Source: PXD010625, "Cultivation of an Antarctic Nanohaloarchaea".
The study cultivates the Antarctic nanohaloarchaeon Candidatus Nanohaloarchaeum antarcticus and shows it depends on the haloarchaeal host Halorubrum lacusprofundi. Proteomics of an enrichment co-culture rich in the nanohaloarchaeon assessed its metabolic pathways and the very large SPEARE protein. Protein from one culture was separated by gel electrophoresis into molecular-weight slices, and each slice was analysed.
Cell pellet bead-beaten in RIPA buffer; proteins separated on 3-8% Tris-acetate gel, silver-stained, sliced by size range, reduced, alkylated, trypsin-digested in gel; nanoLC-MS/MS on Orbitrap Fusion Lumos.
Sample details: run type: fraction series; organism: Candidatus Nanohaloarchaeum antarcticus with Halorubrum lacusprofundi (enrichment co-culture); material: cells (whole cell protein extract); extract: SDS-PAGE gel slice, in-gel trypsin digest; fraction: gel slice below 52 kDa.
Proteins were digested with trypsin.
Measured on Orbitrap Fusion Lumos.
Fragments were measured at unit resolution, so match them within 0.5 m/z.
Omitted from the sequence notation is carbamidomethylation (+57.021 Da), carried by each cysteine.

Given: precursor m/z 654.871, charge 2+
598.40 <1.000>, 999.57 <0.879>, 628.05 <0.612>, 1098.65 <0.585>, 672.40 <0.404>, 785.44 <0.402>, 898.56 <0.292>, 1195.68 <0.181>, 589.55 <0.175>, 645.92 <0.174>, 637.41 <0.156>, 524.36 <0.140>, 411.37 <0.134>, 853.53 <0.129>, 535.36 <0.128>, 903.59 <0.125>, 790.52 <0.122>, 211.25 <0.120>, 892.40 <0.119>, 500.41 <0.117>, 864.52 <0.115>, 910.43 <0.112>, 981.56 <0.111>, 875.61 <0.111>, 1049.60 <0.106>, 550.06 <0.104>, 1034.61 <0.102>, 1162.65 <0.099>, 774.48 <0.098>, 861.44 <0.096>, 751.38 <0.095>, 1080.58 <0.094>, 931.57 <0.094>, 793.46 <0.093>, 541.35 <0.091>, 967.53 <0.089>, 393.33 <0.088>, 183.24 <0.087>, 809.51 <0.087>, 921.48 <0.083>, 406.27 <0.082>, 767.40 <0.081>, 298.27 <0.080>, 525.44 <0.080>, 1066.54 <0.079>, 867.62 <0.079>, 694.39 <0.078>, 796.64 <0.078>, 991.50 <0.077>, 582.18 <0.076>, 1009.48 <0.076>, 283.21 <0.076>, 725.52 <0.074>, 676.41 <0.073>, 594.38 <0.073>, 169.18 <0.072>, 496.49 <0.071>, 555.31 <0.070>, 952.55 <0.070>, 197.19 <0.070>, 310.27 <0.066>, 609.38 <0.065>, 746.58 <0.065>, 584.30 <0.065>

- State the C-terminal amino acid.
  Lysine [K].

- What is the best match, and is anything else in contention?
  LPVTLIHEMQK
Probability correct: 99%
Competing matches: n/a

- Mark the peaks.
  a2 at 183.24, b2 at 211.25, b3 at 310.27, b4-H2O at 393.33, y3 at 406.27, b4 at 411.37, a5 at 496.49, y8++ at 500.41, b5 at 524.36, y4 at 535.36, y9++ at 550.06, y10-H2O++ at 589.55, y10++ at 598.40, b6 at 637.41, parent-H2O++ at 645.92, y5 at 672.40, a7 at 746.58, y6-H2O at 767.40, b7 at 774.48, y6 at 785.44, a8 at 875.61, y7 at 898.56, b8 at 903.59, y8-H2O at 981.56, y8 at 999.57, b9 at 1034.61, y9 at 1098.65, b10 at 1162.65, y10 at 1195.68

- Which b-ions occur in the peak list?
  b2, b3, b4, b5, b6, b7, b8, b9 and b10.